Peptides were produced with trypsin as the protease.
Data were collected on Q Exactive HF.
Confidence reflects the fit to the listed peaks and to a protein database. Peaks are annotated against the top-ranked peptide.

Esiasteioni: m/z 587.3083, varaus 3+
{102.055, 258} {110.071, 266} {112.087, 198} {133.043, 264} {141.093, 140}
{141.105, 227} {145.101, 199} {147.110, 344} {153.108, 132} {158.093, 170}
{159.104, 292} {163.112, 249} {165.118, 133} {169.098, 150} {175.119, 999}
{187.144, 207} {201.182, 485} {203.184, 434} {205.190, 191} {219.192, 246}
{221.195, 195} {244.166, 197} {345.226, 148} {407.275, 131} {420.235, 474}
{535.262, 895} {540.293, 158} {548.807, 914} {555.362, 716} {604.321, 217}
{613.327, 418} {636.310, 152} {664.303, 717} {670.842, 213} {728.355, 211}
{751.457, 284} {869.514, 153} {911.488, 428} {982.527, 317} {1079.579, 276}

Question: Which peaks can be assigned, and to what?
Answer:
175.12,y1
345.23,y3
555.36,y5
548.81,y10(2+)
613.33,y11(2+)
670.84,y12(2+)
535.26,b2
664.30,b3
158.09,y1-NH3
751.46,y7-NH3
911.49,y8-NH3
982.53,y9-NH3
1079.58,y10-NH3
540.29,y10-NH3(2+)
604.32,y11-H2O(2+)
636.31,a3
169.10,PA internal
102.06,imm(E)
112.09,imm(R-NH3)
133.04,imm(C(cam))

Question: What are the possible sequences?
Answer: (+304.21)-DDEPAC(+57.02)GRPLGIR (high)

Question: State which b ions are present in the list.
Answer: b2 and b3.

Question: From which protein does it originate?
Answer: Adipocyte plasma membrane-associated protein (A0A8C2R9J7), residues 204 to 216; number of other genes with the same peptide: 2.